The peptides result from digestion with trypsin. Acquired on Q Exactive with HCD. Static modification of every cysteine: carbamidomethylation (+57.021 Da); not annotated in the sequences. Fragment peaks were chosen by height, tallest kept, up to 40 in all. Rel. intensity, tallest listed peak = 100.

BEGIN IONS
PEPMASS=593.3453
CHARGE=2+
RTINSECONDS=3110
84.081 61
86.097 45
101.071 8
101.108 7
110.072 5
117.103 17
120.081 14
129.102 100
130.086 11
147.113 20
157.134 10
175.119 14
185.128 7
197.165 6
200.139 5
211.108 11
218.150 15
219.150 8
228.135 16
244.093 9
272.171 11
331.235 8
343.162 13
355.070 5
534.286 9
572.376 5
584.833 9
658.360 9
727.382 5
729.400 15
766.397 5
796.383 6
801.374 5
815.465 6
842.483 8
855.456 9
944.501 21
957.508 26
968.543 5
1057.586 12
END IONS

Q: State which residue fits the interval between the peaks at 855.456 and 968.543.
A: The spacing comes out at 113.087. That corresponds to leucine or isoleucine (L/I), residue mass 113.084.

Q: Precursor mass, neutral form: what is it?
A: 1184.676 Da, found by subtracting 1.00728 from the m/z and multiplying the difference by 2.

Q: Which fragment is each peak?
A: 147.113 y1 +K | 218.150 y2 +A | 331.235 y3 +I | 572.376 y5 +LQ | 815.465 y7 +NE | 944.501 y8 +E | 1057.586 y9 +I | 855.456 b7 | 968.543 b8 +I | 129.102 y1-H2O | 130.086 y1-NH3 | 200.139 y2-H2O | 101.108 a1 | 584.833 prec-NH3++ | 84.081 immonium K-NH3 | 86.097 immonium L/I | 101.071 immonium Q

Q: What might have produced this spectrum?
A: KIENELQIAK
Probability correct: 99%